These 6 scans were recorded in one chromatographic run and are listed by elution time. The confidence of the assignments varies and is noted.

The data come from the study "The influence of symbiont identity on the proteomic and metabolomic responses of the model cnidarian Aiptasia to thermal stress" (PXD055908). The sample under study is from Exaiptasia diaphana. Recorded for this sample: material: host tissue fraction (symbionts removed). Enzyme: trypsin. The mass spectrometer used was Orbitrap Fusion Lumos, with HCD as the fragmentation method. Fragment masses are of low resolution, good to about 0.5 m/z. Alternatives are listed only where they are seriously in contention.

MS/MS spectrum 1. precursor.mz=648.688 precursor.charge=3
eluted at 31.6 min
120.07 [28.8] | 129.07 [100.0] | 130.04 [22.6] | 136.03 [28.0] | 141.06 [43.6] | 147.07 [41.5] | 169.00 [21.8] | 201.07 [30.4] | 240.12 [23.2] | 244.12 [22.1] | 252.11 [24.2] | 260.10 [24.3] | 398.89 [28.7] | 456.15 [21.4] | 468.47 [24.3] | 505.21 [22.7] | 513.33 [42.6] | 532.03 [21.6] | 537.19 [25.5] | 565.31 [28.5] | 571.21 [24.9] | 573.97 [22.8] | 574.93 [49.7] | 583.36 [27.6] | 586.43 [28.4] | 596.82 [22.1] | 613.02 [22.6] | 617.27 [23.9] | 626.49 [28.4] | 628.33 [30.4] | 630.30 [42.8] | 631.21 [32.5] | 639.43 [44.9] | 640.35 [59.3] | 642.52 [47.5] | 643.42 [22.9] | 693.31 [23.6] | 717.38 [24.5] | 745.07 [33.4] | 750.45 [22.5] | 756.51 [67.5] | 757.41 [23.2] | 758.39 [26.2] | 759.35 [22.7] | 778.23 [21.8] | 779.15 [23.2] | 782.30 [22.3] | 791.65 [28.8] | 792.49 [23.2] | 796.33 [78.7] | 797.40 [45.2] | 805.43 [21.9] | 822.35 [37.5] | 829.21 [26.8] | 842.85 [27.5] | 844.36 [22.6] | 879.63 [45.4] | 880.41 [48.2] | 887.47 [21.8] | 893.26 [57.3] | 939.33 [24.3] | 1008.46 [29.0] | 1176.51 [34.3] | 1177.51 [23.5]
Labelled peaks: nothing assigned
Peptide: unassigned

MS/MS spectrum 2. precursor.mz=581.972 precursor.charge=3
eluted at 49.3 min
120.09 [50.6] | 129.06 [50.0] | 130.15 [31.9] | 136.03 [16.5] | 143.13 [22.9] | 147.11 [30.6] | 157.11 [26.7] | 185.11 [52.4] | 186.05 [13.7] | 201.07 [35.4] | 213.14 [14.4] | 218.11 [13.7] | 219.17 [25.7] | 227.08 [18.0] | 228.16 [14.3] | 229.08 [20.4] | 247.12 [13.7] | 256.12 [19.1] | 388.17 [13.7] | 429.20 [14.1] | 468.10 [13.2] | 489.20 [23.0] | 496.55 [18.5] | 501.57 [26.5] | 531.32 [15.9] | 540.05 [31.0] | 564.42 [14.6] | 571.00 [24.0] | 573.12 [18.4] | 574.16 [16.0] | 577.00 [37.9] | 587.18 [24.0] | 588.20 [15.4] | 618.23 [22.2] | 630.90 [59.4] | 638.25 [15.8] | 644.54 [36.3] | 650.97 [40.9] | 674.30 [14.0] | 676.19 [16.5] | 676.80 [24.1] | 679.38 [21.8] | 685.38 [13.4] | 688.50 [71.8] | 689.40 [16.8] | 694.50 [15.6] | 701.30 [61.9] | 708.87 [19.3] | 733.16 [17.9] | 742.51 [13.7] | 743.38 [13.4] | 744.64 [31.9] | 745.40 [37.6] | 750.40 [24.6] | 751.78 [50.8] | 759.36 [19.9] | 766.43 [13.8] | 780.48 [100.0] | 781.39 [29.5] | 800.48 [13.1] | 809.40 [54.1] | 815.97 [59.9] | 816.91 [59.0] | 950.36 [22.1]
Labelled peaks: 587.18 = y10++, 630.90 = y11++ +S, 688.50 = y12++ +D, 744.64 = y13++ +L, 780.48 = y14++ +A, 815.97 = y15++ +A, 185.11 = b2 +IA, 256.12 = b3 +A, 685.38 = y5-H2O, 577.00 = b12-H2O++, 157.11 = a2 or y1-H2O
Peptide: IAALDSSLAQAEAD(cam)RR
Estimated confidence: 0.35
Alternatives: IAALDSSLAQAE(cam)ADRR - 0.30; something else - 0.35
Same sequence; the site is what is uncertain.

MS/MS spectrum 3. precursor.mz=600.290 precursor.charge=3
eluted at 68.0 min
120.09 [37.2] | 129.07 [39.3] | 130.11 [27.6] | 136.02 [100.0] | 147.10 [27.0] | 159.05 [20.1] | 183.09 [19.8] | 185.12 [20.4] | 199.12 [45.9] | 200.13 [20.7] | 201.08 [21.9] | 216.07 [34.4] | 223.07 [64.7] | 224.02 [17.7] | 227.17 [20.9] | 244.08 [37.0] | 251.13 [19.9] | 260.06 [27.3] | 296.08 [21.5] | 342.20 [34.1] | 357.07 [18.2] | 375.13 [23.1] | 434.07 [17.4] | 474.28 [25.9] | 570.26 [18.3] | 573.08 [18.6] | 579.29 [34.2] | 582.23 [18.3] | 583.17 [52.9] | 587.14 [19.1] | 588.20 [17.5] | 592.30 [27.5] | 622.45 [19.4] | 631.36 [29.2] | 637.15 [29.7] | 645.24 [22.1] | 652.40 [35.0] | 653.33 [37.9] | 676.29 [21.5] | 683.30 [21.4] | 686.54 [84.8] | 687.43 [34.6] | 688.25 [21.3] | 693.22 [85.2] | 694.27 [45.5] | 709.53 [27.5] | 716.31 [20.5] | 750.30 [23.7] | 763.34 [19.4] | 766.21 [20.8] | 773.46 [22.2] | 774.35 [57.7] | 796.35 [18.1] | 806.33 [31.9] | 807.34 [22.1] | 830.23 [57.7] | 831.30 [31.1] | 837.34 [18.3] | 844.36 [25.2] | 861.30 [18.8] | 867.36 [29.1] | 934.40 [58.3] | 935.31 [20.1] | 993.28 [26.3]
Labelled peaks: 147.10 = y1 +K, 260.06 = y2 +I, 579.29 = y5 +GDF, 693.22 = y6 +N, 806.33 = y7 +L, 244.08 = b2 +(cam)-DA, 357.07 = b3 +L, 830.23 = b7, 993.28 = b8 +Y, 129.07 = y1-H2O, 582.23 = b5-H2O, 583.17 = b5-NH3, 216.07 = a2, 120.09 = imm F, 136.02 = imm Y, 694.27 = y6 iso1, 831.30 = b7 iso1
Peptide: (cam)-DALKDDDYLNGDFIK
Estimated confidence: 0.60
Alternatives: D(cam)ALKDDDYLNGDFIK - 0.10; something else - 0.30
Same sequence; the site is what is uncertain.

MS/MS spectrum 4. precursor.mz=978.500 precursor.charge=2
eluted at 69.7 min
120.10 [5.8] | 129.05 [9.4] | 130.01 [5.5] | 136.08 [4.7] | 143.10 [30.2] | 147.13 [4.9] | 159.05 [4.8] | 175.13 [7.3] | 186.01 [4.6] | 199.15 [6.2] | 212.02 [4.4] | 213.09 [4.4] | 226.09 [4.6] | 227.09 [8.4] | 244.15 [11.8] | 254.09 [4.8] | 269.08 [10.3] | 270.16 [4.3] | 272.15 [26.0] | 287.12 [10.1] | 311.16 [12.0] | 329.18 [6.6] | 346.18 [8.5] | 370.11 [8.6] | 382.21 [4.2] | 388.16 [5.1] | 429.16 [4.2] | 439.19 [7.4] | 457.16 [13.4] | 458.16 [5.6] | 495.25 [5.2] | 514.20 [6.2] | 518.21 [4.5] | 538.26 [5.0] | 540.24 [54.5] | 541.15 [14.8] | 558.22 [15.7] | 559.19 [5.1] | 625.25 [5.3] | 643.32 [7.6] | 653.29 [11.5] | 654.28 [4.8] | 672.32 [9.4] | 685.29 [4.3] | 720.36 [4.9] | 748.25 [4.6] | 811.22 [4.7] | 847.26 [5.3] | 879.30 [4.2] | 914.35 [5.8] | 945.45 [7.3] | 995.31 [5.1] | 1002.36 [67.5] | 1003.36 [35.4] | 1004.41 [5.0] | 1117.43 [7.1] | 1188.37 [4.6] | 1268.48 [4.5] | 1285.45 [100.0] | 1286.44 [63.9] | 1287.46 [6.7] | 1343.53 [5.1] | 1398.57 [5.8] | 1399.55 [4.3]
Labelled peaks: 175.13 = y1 +R, 538.26 = y4 +VYT, 685.29 = y5 +F, 945.45 = y7 +PY, 1002.36 = y8 +G, 1117.43 = y9 +D, 1285.45 = y11 +PA, 1398.57 = y12 +I, 272.15 = b2 +(cam)-IT, 329.18 = b3 +G, 457.16 = b4 +Q, 558.22 = b5 +T, 1268.48 = y11-NH3, 254.09 = b2-H2O, 311.16 = b3-H2O, 540.24 = b5-H2O, 653.29 = b6-H2O, 143.10 = a1, 244.15 = a2, 429.16 = a4, 120.10 = imm F, 136.08 = imm Y, 458.16 = b4 iso1, 1003.36 = y8 iso1, 1286.44 = y11 iso1, 1399.55 = y12 iso1
Peptide: (cam)-ITGQTIPADGPYFVYTR
Estimated confidence: 0.70
Alternatives: something else - 0.30

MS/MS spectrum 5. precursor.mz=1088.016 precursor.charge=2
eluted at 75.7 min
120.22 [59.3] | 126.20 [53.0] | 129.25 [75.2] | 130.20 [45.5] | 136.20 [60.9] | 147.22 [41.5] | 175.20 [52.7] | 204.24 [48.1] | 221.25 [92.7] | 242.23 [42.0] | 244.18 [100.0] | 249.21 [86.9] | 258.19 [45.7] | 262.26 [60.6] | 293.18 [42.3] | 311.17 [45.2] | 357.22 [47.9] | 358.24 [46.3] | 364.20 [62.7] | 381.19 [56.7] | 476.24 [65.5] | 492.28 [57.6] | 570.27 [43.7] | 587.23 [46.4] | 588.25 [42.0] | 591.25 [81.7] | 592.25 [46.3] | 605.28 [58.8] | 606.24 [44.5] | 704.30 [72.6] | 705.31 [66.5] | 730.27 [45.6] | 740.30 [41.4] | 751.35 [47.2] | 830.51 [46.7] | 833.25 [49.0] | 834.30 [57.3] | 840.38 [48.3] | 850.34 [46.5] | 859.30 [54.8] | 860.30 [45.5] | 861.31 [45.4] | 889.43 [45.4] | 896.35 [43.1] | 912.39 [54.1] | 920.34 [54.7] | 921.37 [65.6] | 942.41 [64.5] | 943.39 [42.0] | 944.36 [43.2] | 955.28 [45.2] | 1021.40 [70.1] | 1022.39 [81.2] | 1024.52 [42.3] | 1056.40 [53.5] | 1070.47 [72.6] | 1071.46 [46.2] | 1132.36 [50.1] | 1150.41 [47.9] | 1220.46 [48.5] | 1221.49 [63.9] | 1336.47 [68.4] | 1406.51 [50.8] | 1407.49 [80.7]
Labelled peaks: 147.22 = y1 +K, 262.26 = y2 +D, 476.24 = y4 +TI, 591.25 = y5 +D, 704.30 = y6 +I, 833.25 = y7 +E, 920.34 = y8 +S, 1021.40 = y9 +T, 1220.46 = y11 +AQ, 1406.51 = y13 +AD, 249.21 = b2 +TF, 364.20 = b3 +D, 492.28 = b4 +Q, 605.28 = b5 +L, 587.23 = b5-H2O, 751.35 = b6-NH3, 221.25 = a2, 120.22 = imm F, 136.20 = imm Y
Peptide: TFDQLYADAQTSEIDTIDK selected as M+1
Estimated confidence: 0.99
Monoisotopic mass: 2173.0063 Da; Share of listed intensity explained: 33%; Taxon: Exaiptasia diaphana

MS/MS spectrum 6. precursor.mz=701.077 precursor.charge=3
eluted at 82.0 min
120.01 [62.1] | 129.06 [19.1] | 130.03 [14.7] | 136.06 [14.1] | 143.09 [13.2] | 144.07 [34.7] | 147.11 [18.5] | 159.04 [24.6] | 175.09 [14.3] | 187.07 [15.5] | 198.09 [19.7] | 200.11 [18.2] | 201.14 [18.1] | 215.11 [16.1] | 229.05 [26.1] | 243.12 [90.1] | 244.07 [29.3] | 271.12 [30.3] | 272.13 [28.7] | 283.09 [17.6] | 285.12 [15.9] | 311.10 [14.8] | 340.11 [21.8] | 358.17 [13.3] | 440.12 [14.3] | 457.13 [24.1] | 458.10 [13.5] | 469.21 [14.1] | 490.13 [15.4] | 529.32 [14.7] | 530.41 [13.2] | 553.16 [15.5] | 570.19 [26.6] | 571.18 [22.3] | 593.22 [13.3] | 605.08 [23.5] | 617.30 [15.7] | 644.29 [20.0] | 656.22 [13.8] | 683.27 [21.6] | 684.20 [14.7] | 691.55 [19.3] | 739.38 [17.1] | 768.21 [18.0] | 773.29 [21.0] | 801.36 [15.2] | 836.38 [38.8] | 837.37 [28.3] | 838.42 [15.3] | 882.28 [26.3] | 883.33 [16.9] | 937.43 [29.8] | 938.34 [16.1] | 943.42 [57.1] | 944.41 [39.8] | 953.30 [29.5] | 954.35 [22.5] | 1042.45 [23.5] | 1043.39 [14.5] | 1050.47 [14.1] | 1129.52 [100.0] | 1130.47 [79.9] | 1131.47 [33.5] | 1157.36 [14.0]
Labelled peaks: 147.11 = y1 +K, 739.38 = y7, 836.38 = y8 +P, 285.12 = b3 +NGL, 129.06 = y1-H2O, 200.11 = y2-H2O, 144.07 = a2, 469.21 = y9++ or b9++, 937.43 = y9 or b9, 1050.47 = b10 or y10
Peptide: NGLQPSQIVLLTPPPVVEAK selected as M+1
Estimated confidence: 0.90
Monoisotopic mass: 2099.1990 Da; Share of listed intensity explained: 14%; Taxon: Exaiptasia diaphana